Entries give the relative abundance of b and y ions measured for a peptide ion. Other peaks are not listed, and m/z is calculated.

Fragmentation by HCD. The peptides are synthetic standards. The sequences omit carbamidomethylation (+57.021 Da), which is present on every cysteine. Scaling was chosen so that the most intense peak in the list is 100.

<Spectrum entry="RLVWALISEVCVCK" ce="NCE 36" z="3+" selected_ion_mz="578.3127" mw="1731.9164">
<mzs>147.1128 307.1435 369.2609 406.2119 555.3401 566.2425 626.3773 665.3109 739.4614 794.3535 852.5454 881.3856 994.4696 1068.6200</mzs>
<intensities>14 43 8 14 20 29 88 29 100 6 4 48 11 3</intensities>
<annotation>"y(1)" "y(2)" "b(3)" "y(3)" "b(4)" "y(4)" "b(5)" "y(5)" "b(6)" "y(6)" "b(7)" "y(7)" "y(8)" "b(9)"</annotation>
</Spectrum>

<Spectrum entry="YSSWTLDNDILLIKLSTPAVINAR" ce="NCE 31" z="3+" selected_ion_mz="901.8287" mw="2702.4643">
<mzs>175.1190 246.1561 251.1026 338.1347 360.1990 370.7243 473.2831 585.3537 643.3886 740.4413 754.9798 841.4890 926.0568 928.5211 983.5702 1040.1123 1041.6051 1090.6361 1169.7001 1183.6758 1282.7842 1395.8682 1508.9523</mzs>
<intensities>23 8 33 9 12 9 14 16 7 92 9 36 11 100 26 21 91 29 86 9 41 22 14</intensities>
<annotation>"y(1)" "y(2)" "b(2)" "b(3)" "y(3)" "y(7)++" "y(4)" "y(11)++" "y(6)" "y(7)" "y(14)++" "y(8)" "y(17)++" "y(9)" "y(18)++" "y(19)++" "y(10)" "y(20)++" "y(11)" "y(21)++" "y(12)" "y(13)" "y(14)"</annotation>
</Spectrum>

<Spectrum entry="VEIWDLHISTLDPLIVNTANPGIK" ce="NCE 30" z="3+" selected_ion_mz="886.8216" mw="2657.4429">
<mzs>147.1128 229.1183 342.2024 414.2711 528.3140 597.8113 599.3511 618.8691 700.3988 711.8668 756.3926 760.3932 814.4418 816.9352 893.4516 913.5101 1006.5356 1008.5781 1026.5942 1093.5676 1139.6783 1194.6154 1236.7311 1307.6995 1422.7263 1632.8632</mzs>
<intensities>4 37 10 73 21 4 29 18 30 14 5 13 89 5 18 100 21 3 40 10 10 11 15 5 58 12</intensities>
<annotation>"y(1)" "b(2)" "b(3)" "y(4)" "y(5)" "b(10)++" "y(6)" "y(12)++" "y(7)" "b(12)++" "b(6)" "b(13)++" "y(8)" "b(14)++" "b(7)" "y(9)" "b(8)" "y(19)++" "y(10)" "b(9)" "y(11)" "b(10)" "y(12)" "b(11)" "b(12)" "b(14)"</annotation>
</Spectrum>

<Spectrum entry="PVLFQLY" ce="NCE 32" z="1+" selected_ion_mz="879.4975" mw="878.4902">
<mzs>182.0812 197.1284 295.1652 310.2125 457.2809 585.3395 698.4236</mzs>
<intensities>18 89 11 100 47 58 13</intensities>
<annotation>"y(1)" "b(2)" "y(2)" "b(3)" "b(4)" "b(5)" "b(6)"</annotation>
</Spectrum>